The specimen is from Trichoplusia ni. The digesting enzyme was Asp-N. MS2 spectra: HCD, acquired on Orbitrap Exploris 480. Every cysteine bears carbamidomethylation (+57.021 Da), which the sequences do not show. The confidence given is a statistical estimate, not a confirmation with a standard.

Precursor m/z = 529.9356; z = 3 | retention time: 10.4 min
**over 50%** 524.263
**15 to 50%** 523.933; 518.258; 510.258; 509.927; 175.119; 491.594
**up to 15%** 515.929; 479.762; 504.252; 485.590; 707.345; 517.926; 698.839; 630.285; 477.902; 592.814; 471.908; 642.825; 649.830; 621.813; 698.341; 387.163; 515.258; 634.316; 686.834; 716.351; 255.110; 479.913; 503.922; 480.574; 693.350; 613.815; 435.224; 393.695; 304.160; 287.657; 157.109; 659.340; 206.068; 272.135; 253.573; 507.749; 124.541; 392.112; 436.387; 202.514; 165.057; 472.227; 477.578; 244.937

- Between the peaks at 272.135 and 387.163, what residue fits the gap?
  With a residue mass of 115.027, aspartate (D) matches the gap of 115.028.

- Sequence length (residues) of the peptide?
  The peptide is 12 residues long.

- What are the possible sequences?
  DRDKDRVENRER 99%

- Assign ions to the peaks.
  [(157.11, "y1-H2O"), (175.12, "y1"), (255.11, "b2-NH3"), (272.14, "b2"), (287.66, "y4++"), (304.16, "y2"), (387.16, "b3"), (393.70, "b6++"), (479.76, "y7++"), (491.59, "y11+++"), (507.75, "b8++"), (515.26, "b4"), (523.93, "p-H2O+++"), (524.26, "p-NH3+++"), (592.81, "y9-NH3++"), (630.29, "b5"), (634.32, "b10-NH3++"), (642.83, "b10++"), (649.83, "y10-H2O++"), (698.34, "b11-H2O++"), (698.84, "b11-NH3++"), (707.35, "b11++")]